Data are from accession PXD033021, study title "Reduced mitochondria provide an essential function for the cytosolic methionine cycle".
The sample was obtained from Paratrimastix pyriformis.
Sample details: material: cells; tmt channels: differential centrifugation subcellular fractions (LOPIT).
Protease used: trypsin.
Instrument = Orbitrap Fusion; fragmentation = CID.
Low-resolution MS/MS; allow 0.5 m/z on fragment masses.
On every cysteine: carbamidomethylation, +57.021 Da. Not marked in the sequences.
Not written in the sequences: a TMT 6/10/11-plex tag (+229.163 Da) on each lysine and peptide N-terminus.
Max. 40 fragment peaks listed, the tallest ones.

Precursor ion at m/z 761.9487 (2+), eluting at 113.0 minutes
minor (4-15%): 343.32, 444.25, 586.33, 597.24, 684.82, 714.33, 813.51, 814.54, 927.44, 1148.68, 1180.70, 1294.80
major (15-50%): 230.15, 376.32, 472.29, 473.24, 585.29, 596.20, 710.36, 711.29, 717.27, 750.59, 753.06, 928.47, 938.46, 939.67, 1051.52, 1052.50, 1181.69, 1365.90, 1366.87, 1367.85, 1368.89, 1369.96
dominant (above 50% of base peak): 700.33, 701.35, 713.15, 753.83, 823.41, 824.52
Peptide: LEIDLNGYK [0.99]
Molecular formula: C64[13C]8H117N13[15N]2O20; Intensity explained: 51%; Cleavages seen: 7 of 8; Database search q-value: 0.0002; Source protein: COP9 signalosome complex subunit 1 (PAPYR_806, A0ABQ8UWF7); Protein positions: 131-139; Organism: Paratrimastix pyriformis; Order taken from the database: G7-Y8
Interpreted peaks: y1 at 376.32, y3 at 596.20, y4 at 710.36, y5 at 823.41, y6 at 938.46, y7 at 1051.52, y8 at 1180.70, b1 at 343.32, b2 at 472.29, b3 at 585.29, b4 at 700.33, b5 at 813.51, b6 at 927.44, a2 at 444.25, precursor-H2O^2+ at 753.06, precursor-NH3^2+ at 753.83, y3 13C at 597.24, b4 13C at 701.35